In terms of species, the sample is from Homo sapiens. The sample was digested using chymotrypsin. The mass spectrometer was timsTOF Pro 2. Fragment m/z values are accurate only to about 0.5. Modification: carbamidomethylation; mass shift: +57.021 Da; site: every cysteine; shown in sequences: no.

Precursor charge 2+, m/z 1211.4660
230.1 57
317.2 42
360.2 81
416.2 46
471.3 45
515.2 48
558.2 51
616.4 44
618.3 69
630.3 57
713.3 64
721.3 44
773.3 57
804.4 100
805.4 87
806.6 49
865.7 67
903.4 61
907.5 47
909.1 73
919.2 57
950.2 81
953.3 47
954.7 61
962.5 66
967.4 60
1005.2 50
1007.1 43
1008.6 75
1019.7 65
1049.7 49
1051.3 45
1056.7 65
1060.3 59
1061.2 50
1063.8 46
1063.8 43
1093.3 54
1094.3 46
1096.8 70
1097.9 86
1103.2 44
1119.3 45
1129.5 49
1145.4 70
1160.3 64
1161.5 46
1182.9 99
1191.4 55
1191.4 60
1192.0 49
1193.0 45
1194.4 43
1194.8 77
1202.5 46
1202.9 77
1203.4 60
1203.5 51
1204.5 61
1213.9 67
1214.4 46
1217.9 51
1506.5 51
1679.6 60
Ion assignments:
360.2	y3 +RGQ
618.3	y5 +EE
804.4	y7 +GE
954.7	y16 2+
230.1	b2 +ND
416.2	b4 +GE
515.2	b5 +V
630.3	b6 +D
1202.5	p-H2O 2+
Matches:
- NDGEVDDEEDEEELGEEERGQ - 85%
Molecular formula: C93H140N26O50; Calculated mass: 2420.9212 Da; Error: -1.5 ppm; Matched intensity: 15%; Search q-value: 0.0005; Taxon: Homo sapiens; Order taken from the database: N1-D2, G3-E4, D7-L14, G15-E16, R19-Q21